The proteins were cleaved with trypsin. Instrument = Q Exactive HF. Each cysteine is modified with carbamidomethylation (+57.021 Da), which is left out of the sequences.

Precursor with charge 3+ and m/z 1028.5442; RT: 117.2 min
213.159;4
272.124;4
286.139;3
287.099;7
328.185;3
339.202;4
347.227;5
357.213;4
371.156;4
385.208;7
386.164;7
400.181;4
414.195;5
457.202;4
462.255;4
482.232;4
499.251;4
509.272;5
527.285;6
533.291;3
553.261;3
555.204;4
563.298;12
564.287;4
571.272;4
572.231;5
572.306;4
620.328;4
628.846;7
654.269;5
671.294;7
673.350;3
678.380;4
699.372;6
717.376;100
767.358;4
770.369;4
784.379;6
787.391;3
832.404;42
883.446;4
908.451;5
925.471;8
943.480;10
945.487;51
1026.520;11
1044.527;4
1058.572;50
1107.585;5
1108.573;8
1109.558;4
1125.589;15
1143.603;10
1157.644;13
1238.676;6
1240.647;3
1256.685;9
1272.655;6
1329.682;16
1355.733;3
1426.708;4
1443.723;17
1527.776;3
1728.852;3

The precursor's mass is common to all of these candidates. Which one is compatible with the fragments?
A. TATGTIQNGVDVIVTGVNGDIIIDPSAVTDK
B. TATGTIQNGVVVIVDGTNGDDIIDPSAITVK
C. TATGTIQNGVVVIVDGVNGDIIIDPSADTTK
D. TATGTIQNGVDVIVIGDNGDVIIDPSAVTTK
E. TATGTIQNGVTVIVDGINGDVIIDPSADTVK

Chosen: E (TATGTIQNGVTVIVDGINGDVIIDPSADTVK).

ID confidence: 99%
Matched peaks: 347.227 = y3 | 462.255 = y4 | 533.291 = y5 | 620.328 = y6 | 717.376 = y7 | 832.404 = y8 | 945.487 = y9 | 1058.572 = y10 | 1157.644 = y11 | 1272.655 = y12 | 1329.682 = y13 | 1443.723 = y14 | 1728.852 = y17 | 673.350 = b7 | 787.391 = b8 | 943.480 = b10 | 1044.527 = b11 | 1143.603 = b12 | 1256.685 = b13 | 1355.733 = b14 | 1527.776 = b16 | 699.372 = y7-18 | 1426.708 = y14-17 | 414.195 = b5-18 | 527.285 = b6-18 | 770.369 = b8-17 | 925.471 = b10-18 | 1026.520 = b11-18 | 1125.589 = b12-18 | 1238.676 = b13-18 | 213.159 = internal VI | 272.124 = internal VDG | 286.139 = internal DGI | 287.099 = internal NGD | 328.185 = internal IVD | 357.213 = internal GVTV | 371.156 = internal DPSA | 385.208 = internal IVDG | 386.164 = internal NGDV | 400.181 = internal DGIN | 571.272 = internal PSADTV